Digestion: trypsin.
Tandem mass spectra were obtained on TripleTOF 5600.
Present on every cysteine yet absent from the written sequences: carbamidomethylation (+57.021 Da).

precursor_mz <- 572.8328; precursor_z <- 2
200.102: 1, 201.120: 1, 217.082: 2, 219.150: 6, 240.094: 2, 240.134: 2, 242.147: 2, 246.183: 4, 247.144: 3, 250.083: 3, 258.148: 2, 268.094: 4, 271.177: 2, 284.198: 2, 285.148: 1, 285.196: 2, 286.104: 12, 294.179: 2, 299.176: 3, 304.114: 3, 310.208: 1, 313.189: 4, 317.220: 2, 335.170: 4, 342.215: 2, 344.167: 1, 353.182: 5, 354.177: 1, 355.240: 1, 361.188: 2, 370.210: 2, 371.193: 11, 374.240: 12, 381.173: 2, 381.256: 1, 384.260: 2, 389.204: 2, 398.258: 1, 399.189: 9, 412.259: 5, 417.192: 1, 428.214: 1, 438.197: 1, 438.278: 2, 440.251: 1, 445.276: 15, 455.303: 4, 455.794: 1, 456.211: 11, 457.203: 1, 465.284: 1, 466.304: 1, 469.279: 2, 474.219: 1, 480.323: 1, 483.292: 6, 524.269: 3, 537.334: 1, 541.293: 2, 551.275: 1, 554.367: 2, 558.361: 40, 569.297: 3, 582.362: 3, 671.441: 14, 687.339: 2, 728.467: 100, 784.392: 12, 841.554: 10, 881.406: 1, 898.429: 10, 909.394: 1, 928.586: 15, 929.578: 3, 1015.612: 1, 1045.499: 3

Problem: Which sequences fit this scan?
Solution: ESSIGILAGAVK
ID confidence: 99%

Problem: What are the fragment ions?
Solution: internal AGA = 200.102; b2 = 217.082; y2 = 246.183; internal IGI = 284.198; b3-H2O = 286.104; b3 = 304.114; internal LAGA = 313.189; y3 = 317.220; y4 = 374.240; a4 = 389.204; b4-H2O = 399.189; b4 = 417.192; y5 = 445.276; y10-H2O++ = 455.794; b5-H2O = 456.211; b5 = 474.219; y6 = 558.361; b6-H2O = 569.297; y7 = 671.441; y8 = 728.467; y9 = 841.554; y10 = 928.586; y11 = 1015.612

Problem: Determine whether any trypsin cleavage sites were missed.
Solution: No missed cleavages.

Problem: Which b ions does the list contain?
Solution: b2, b3, b4 and b5.

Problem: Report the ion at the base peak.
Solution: The m/z 728.467 peak is y8, meaning the last 8 residues (GILAGAVK), charge 1+.